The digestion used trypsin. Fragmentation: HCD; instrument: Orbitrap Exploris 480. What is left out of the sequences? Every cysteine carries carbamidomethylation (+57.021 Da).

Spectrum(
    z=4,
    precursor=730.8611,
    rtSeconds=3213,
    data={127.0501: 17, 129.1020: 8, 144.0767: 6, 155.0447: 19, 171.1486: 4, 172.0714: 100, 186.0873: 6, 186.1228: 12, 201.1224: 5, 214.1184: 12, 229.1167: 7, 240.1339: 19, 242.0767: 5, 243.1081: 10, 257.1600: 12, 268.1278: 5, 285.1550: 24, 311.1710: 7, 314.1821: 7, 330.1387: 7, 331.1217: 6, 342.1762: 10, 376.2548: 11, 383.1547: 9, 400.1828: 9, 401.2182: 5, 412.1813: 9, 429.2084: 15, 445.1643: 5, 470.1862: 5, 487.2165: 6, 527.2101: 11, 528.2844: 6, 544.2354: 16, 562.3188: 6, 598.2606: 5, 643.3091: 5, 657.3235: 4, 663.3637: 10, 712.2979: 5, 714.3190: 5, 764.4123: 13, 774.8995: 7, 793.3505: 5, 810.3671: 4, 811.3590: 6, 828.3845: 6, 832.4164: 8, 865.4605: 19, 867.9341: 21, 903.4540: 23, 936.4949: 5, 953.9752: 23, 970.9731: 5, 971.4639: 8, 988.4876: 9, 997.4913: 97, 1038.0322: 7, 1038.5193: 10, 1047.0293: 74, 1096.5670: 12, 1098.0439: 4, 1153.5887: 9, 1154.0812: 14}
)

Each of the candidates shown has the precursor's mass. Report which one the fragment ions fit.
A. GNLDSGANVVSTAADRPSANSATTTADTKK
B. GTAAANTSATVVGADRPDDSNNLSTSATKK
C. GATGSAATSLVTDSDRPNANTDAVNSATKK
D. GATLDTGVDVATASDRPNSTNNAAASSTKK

A.

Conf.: 99%
Annotation: y1-H2O = 129.10, a2 = 144.08, b2-NH3 = 155.04, b2 = 172.07, internal-AN = 186.09, internal-NV-CO = 186.12, internal-LD-CO = 201.12, internal-NV = 214.12, internal-LD = 229.12, internal-GAN = 243.11, a3 = 257.16, b3-NH3 = 268.13, b3 = 285.16, internal-SGAN = 330.14, internal-DSGA = 331.12, internal-GANV = 342.18, y3 = 376.25, b4-NH3 = 383.15, b4 = 400.18, b5-NH3 = 470.19, b5 = 487.22, b6-NH3 = 527.21, b6 = 544.24, y5 = 562.32, y6 = 663.36, y7 = 764.41, y15++ = 774.90, b9-H2O = 810.37, b9-NH3 = 811.36, b9 = 828.38, y16++ = 832.42, y8 = 865.46, y17++ = 867.93, y18++ = 903.45, y9 = 936.49, y19++ = 953.98, y20-H2O++ = 988.49, y20++ = 997.49, y21-H2O++ = 1038.03, y21-NH3++ = 1038.52, y21++ = 1047.03, y22++ = 1096.57, y23++ = 1153.59, y23++ iso1 = 1154.08